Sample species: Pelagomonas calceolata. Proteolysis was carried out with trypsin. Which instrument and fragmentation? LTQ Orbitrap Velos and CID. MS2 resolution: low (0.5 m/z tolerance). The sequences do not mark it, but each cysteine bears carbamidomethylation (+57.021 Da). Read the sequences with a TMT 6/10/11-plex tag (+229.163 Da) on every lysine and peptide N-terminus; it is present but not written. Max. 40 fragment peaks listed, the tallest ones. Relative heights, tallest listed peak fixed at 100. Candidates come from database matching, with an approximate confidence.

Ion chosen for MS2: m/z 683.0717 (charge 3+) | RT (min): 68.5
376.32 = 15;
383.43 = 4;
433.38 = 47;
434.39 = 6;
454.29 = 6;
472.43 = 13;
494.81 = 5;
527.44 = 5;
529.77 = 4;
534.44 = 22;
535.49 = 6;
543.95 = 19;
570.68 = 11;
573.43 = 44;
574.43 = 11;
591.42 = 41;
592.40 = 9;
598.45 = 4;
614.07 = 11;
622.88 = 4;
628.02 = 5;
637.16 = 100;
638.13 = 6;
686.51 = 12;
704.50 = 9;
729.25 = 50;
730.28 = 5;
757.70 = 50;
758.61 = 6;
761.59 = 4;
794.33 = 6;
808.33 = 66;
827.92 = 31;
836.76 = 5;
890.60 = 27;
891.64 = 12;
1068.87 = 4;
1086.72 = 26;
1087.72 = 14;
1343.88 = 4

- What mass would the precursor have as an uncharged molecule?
  The calculation (m/z − 1.00728) × 3 returns 2046.193 Da.

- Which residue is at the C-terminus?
  Lysine (K).

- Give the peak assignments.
  376.32 (y1 +K) | 433.38 (y2 +G) | 534.44 (y3 +T) | 591.42 (y4 +G) | 704.50 (y5 +I) | 527.44 (b3 +IAI) | 598.45 (b4 +A) | 761.59 (b5 +Y) | 890.60 (b6 +E) | 1086.72 (b8 +PV) | 543.95 (b8^2) | 637.16 (b9^2 +W) | 1343.88 (b10 +A) | 729.25 (b11^2 +I) | 757.70 (b12^2 +G) | 808.33 (b13^2 +T) | 836.76 (b14^2 +G) | 573.43 (y4-H2O) | 686.51 (y5-H2O) | 472.43 (y7-H2O^2) | 628.02 (b9-H2O^2) | 434.39 (y2 isotope) | 535.49 (y3 isotope) | 592.40 (y4 isotope) | 891.64 (b6 isotope) | 1087.72 (b8 isotope)

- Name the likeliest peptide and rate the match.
  1. IAIAYEPVWAIGTGK - very strong, 99%

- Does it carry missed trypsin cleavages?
  None present.